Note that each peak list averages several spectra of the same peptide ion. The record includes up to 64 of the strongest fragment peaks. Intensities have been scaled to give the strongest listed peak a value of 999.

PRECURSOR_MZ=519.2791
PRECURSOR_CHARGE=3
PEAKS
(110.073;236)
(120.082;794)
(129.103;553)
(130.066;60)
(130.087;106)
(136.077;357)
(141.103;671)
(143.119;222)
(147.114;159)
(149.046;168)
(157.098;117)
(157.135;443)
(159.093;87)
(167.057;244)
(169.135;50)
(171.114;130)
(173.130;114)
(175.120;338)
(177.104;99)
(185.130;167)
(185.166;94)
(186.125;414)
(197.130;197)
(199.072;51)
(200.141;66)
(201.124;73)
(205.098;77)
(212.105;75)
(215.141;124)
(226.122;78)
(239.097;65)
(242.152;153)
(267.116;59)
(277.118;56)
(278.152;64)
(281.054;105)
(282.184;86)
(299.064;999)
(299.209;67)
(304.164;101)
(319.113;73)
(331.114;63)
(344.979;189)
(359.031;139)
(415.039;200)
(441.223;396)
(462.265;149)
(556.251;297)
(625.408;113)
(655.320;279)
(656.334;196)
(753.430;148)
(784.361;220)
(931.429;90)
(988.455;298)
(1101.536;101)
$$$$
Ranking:
#1 GKLGVLGFEVDHER	99%
Chemical formula: C69H110N20O21
Share of listed intensity explained: 54%
Backbone bonds with an ion: 11 of 13
Protein match: Acetate kinase (ackA, P0A6A3)
Taxon: Escherichia coli
Marked peaks:
120.082,imm. F
141.103,b3-H2O++
129.103,int GV-CO
186.125,b2
441.223,y3
175.120,y1
988.455,y8
556.251,y4
655.320,y5
110.073,imm. H
143.119,int LG-CO
784.361,y6
656.334,y5 13C
171.114,int LG
157.098,int GV
625.408,b7
304.164,y2
1101.536,y9
177.104,int GF-CO
931.429,y7
282.184,b3-NH3
205.098,int GF
299.209,b3
277.118,int FE

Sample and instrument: The analysed material came from Escherichia coli. Fragmentation by HCD.